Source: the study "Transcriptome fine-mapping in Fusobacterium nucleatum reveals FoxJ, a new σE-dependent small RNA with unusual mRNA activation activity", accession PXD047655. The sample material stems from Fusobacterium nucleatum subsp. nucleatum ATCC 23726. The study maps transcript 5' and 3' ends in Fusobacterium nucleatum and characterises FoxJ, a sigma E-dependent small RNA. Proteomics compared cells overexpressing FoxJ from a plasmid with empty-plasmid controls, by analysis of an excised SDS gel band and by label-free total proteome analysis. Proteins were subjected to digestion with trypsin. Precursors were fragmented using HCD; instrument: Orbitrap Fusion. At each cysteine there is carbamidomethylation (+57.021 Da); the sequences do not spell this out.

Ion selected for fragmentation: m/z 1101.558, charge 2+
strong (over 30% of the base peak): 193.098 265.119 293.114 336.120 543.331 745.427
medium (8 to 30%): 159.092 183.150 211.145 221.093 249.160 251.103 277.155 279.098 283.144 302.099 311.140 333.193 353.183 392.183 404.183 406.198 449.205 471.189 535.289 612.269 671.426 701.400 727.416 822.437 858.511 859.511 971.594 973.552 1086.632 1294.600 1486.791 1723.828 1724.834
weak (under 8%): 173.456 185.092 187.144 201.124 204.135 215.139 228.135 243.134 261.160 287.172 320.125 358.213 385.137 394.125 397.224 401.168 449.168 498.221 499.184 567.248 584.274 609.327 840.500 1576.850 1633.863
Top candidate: YEIYFGDEVINSTKPIWK 99%
Modifications: none
Monoisotopic mass: 2201.1045 Da
Matched intensity: 40%
Bonds covered: 10 of 17
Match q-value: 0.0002
Species: Fusobacterium nucleatum
Neutral mass: 2201.101 Da
Order not shown by the fragments: Y1-E2, G6-V9, S12-T13, P15-I16, W17-K18
Annotated peaks: imm. W at 159.092 | a(2) at 265.119 | b(2) at 293.114 | internal GDE at 302.099 | internal FGD at 320.125 | y(2) at 333.193 | internal PIW at 397.224 | internal GDEV at 401.168 | b(3) at 406.198 | internal FGDE at 449.168 | y(4) at 543.331 | y(5) at 671.426 | y(7) at 859.511 | y(8) at 973.552 | y(9) at 1086.632 | y(13) at 1486.791 | y(14) at 1633.863